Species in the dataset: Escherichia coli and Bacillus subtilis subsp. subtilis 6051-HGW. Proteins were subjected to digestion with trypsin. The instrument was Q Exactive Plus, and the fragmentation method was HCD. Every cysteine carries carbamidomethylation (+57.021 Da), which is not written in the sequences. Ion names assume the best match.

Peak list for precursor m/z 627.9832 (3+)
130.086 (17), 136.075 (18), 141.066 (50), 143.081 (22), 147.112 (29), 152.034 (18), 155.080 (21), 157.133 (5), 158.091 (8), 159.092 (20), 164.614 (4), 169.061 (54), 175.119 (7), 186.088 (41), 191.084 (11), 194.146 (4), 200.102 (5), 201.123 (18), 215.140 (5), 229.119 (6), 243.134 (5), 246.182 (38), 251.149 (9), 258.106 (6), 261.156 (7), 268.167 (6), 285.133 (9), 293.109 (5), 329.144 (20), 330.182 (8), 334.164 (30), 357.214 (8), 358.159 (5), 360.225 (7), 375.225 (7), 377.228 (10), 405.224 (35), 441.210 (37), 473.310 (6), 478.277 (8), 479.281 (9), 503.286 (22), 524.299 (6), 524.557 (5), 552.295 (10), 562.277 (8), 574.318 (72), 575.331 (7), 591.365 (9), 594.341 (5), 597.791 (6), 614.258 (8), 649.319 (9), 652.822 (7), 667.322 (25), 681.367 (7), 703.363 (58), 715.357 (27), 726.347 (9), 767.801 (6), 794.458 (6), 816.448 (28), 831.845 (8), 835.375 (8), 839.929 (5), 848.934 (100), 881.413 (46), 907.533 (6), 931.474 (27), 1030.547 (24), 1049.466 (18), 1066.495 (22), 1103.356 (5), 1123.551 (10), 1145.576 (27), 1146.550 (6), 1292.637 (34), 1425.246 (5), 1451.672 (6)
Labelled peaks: 848.93 y15++ | 574.32 y5 | 703.36 y6 | 169.06 b2-NH3 | 186.09 b2 | 246.18 y2 | 405.22 int. PGIH | 1292.64 y11 | 147.11 y1 | 816.45 y7 | 715.36 y12++ | 931.47 y8 | 1145.58 y10 | 667.32 int. PGIHFD | 1030.55 y9 | 1066.50 b10 | 503.29 y4 | 155.08 int. PG | 329.14 int. EAQ | 1049.47 b10-NH3 | 201.12 int. DL-CO | 130.09 y1-NH3 | 552.30 int. PGIHF | 285.13 int. HF | 251.15 int. IH | 357.21 y3-H2O | 835.38 b8-NH3 | 158.09 a2 | 375.23 y3 | 268.17 int. PGI | 229.12 int. DL | 215.14 int. LE-CO | 839.93 y15-H2O++ | 243.13 int. LE | 200.10 int. AQ | 358.16 int. DLE
Best match: ANPGIHFDVDLEAQEVK - 99%
Chemical formula: C83H128N22O28
Theoretical neutral mass: 1880.9268 Da
Mass error: +0.5 ppm
Share of listed intensity explained: 64%
Cleavages seen: 13 of 16
Protein: 3-isopropylmalate dehydratase small subunit (leuD, Q8XA01)
Neutral mass: 1880.928 Da
Stretches of unproven order: A1-N2, P3-I5